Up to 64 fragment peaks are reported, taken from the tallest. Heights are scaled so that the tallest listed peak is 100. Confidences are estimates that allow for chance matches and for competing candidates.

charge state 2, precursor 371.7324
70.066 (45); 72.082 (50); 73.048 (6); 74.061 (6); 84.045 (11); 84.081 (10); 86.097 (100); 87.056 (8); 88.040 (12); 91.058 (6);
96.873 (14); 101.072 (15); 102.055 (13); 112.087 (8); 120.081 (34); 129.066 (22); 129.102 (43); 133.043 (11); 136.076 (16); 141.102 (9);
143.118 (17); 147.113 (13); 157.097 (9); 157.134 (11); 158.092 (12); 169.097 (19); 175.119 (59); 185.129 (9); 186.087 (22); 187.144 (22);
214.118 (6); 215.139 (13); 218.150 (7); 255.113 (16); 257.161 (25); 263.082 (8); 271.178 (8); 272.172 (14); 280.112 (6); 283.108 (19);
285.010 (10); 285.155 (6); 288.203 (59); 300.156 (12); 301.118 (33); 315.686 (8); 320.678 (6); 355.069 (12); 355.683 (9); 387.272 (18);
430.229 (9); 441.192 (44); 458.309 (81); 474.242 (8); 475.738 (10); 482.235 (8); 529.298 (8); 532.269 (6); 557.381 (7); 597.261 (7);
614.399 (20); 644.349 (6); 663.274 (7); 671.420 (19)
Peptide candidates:
* AGVVQLR [65%]
* AGNILVR [15%]
Different peptides fit this precursor.
Ions assigned (top candidate):
72.08 → immonium V
84.05 → immonium Q-NH3
86.10 → immonium L/I
101.07 → a2
112.09 → immonium R-NH3
129.07 → b2
158.09 → y1-NH3
175.12 → y1
271.18 → y2-NH3
288.20 → y2
614.40 → y5
671.42 → y6

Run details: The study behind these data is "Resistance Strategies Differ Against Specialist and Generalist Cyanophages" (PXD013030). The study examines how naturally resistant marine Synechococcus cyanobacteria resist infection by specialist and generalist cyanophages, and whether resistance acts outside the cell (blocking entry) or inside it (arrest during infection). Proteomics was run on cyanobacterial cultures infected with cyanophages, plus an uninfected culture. Recorded for this sample: organism: Synechococcus; treatment: cyanophage infection. Proteolysis was carried out with trypsin. Instrument = Q Exactive; fragmentation = HCD.